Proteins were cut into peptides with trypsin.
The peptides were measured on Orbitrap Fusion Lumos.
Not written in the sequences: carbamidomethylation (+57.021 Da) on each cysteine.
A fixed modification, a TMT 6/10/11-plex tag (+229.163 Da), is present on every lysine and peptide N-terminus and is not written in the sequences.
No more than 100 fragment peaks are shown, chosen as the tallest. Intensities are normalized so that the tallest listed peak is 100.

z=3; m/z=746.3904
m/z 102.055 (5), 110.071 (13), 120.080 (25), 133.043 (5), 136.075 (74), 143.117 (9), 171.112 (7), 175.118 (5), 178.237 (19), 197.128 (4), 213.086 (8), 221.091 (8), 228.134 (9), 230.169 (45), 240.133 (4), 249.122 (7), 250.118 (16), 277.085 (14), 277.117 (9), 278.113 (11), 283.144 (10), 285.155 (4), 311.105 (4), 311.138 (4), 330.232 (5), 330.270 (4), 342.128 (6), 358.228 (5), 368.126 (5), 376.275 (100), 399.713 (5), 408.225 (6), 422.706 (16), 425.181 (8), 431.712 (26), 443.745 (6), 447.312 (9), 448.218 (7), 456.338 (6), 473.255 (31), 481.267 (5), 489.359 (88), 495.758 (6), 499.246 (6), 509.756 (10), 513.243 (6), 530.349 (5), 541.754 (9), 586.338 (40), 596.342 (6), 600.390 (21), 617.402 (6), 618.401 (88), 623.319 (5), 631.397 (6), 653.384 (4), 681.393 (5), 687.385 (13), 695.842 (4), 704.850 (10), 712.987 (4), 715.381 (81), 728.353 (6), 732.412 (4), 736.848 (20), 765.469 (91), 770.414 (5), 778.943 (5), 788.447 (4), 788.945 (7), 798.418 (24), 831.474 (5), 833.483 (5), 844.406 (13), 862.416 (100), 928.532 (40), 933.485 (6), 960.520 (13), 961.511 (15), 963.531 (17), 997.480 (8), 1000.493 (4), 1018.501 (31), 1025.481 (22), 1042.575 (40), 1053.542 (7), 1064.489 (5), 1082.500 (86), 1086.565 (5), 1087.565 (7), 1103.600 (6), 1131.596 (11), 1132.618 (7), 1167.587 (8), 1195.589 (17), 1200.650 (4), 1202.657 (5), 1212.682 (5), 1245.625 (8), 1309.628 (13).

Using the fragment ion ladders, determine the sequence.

The precursor is at m/z 746.3904, its charge is 3+, and its neutral mass is 2236.149 Da.

y ladder (C-terminus first), start = water + proton (19.018):
y1 376.275: +357.257 = K(+229.16)
y2 489.359: +113.084 = L/I
y3 618.401: +129.042 = E
y4 765.469: +147.068 = F
y5 928.532: +163.063 = Y
y6 1042.575: +114.043 = N
y8 1212.682: +170.107 = a gap that could be A + V, or G + L/I
What is left from the last y ion to MH+: 1024.47 = an unassigned stretch

b series from the N-terminal end, starting value H+ (1.007):
b1 358.228: +357.221 = Q with the terminal +229.16
b2 473.255: +115.027 = D
b3 586.338: +113.083 = L/I
b4 715.381: +129.043 = E
b5 862.416: +147.035 = M(+15.99)
b6 1025.481: +163.065 = Y
b7 1082.500: +57.019 = G
b8 1195.589: +113.089 = L/I
b9 1309.628: +114.039 = N

QDLEM(ox)YGINYFEIK is the matched peptide, and its calculated mass is 2236.149 Da. These steps cannot tell L from I.

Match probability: 0.99
Matched peaks:
ion	m/z
b5	862.416
y1	376.275
y4	765.469
y3	618.401
y2	489.359
b7	1082.500
b4	715.381
imm(Y)	136.075
cleaved tag	230.169
y5	928.532
b3	586.338
y6	1042.575
b7-CH4SO	1018.501
b2	473.255
imm(F)	120.080
b5-CH4SO	798.418
b6	1025.481
y3-H2O	600.390
b8	1195.589
int. NY-CO	250.118
int. EM(ox)	277.085
b9	1309.628
a4	687.385
b5-H2O	844.406
int. NY	278.113
int. YF-CO	283.144
int. IN	228.134
int. GI-CO	143.117
int. FE	277.117
b9-CH4SO	1245.625
a8	1167.587
int. NYF	425.181
a6	997.480
int. YG	221.091
int. GI	171.112
int. YGIN	448.218
int. FE-CO	249.122
int. M(ox)YG	368.126
a1	330.232
b7-H2O	1064.489
b1	358.228
imm(E)	102.055
y8	1212.682
int. M(ox)Y	311.105
int. GIN	285.155
int. YF	311.138